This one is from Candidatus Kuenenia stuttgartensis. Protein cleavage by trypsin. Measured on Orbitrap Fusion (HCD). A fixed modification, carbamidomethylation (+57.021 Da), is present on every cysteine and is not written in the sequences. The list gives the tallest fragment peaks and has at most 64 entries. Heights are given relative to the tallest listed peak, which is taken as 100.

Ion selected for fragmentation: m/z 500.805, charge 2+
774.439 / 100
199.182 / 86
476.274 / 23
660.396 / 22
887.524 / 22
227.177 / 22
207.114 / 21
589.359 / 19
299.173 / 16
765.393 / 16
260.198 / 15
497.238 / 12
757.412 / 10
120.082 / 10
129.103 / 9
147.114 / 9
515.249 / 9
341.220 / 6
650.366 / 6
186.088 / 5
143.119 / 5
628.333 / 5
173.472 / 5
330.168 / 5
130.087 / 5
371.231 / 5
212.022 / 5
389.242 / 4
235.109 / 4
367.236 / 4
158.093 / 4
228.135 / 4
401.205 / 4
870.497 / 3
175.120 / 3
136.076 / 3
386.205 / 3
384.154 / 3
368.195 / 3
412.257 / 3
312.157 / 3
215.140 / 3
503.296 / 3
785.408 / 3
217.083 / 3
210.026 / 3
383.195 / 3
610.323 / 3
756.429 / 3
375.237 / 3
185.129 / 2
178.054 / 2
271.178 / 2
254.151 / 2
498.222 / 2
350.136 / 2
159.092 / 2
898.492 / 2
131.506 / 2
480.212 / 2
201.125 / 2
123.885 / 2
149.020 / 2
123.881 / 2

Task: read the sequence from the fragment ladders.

Precursor (2+) at m/z 500.805: neutral mass 999.595 Da.

Starting from water plus a proton (19.018), the y series reads from the C-terminus:
y1 147.114: +128.096 = K
y2 260.198: +113.084 = L/I
y3 389.242: +129.044 = E
y4 476.274: +87.032 = S
y5 589.359: +113.085 = L/I
y6 660.396: +71.037 = A
y7 774.439: +114.043 = N
y8 887.524: +113.085 = L/I
Mass difference, last y ion to MH+: 113.08 = L/I

With a proton (1.007) as the starting point, the b ladder from the N-terminus reads:
b2 227.177: +226.170 = maybe L/I + L/I
b3 341.220: +114.043 = N
b4 412.257: +71.037 = A

LLNALSEIK matches; calculated mass 999.596 Da. Caveat: nothing in these steps tells L from I.

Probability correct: 0.99
Fragment ions: 774.439 is y7+; 199.182 is a2+; 476.274 is y4+; 660.396 is y6+; 887.524 is y8+; 227.177 is b2+; 589.359 is y5+; 299.173 is int LNA; 260.198 is y2+; 757.412 is y7-NH3+; 129.103 is y1-H2O+; 147.114 is y1+; 341.220 is b3+; 186.088 is int NA; 330.168 is int LSE; 130.087 is y1-NH3+; 371.231 is y3-H2O+; 389.242 is y3+; 158.093 is int NA-CO; 228.135 is int LN; 401.205 is int ALSE; 870.497 is y8-NH3+; 386.205 is int NALS; 412.257 is b4+; 312.157 is int LSE-H2O; 217.083 is int SE; 756.429 is y7-H2O+; 185.129 is int AL; 201.125 is int LS